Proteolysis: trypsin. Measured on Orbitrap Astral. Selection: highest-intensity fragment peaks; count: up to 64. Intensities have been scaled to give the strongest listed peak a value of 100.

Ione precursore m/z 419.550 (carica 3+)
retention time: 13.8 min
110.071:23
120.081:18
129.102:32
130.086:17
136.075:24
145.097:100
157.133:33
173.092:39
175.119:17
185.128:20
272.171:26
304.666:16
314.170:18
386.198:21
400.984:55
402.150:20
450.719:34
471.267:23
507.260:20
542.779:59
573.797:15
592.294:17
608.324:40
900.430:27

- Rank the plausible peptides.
  TAALEYHAQPR
Probability correct: 0.99
Other contenders: none

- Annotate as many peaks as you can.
  * 145.097 = a2
* 542.779 = y9(2+)
* 608.324 = y5
* 173.092 = b2
* 450.719 = y7(2+)
* 157.133 = internal AL-28
* 900.430 = y7
* 272.171 = y2
* 136.075 = immonium Y
* 471.267 = y4
* 110.071 = immonium H
* 386.198 = y6(2+)
* 185.128 = internal AL
* 507.260 = y8(2+)
* 314.170 = internal ALE
* 175.119 = y1
* 304.666 = y5(2+)

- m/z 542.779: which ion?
  The ion y9(2+) gives the peak at m/z 542.779; it corresponds to the last 9 residues (ALEYHAQPR), charge 2+.

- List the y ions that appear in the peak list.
  y1, y2, y4, y5, y6, y7, y8 and y9.

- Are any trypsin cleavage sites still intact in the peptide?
  Count: 0.